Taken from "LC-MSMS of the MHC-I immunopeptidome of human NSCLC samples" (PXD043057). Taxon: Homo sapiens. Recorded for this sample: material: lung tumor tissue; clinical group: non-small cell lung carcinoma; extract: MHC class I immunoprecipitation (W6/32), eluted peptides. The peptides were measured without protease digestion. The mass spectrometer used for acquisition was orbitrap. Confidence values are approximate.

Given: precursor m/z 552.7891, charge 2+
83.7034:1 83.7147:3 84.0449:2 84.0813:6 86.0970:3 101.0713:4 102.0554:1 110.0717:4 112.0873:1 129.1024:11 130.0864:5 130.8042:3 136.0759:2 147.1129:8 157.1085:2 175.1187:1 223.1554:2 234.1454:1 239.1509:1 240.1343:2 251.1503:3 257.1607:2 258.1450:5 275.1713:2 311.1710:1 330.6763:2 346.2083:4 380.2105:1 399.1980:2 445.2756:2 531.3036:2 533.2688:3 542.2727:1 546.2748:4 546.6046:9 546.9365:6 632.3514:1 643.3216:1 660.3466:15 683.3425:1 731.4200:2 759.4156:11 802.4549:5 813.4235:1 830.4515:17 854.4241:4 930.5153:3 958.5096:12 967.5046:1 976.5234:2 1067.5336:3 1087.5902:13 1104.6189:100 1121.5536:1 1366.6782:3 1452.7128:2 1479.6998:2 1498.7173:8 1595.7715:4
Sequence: HLYQESISK [90%]
Modifications: none
Formula: C49H77N13O16
Calculated monoisotopic mass: 1103.5611 Da
Precursor error: +2.3 ppm
Share of listed intensity explained: 19%
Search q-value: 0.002
Source protein: Protein TANC1 (TANC1, Q9C0D5)
Residues: 1825-1833
Organism: Homo sapiens
Measured neutral mass: 1103.564 Da
Order not shown by the fragments: Y3-Q4, E5-I7
Assignments: 84.0449 is Imm-E-H2O, 84.0813 is Imm-K-NH3, 86.0970 is Imm-L/I, 101.0713 is Imm-Q, 102.0554 is Imm-E, 110.0717 is Imm-H, 129.1024 is y1-H2O, 130.0864 is y1-NH3, 136.0759 is Imm-Y, 147.1129 is y1, 223.1554 is a2, 234.1454 is y2, 251.1503 is b2, 542.2727 is b4, 546.2748 is y5-NH3, 854.4241 is y7, 967.5046 is y8
Looks chimeric with: RVFQEVAQK (2+, m/z 552.81): 275.1713 is y2, 346.2083 is y3, 445.2756 is y4, 531.3036 is b4, 660.3466 is b5, 759.4156 is b6, 830.4515 is b7, 958.5096 is b8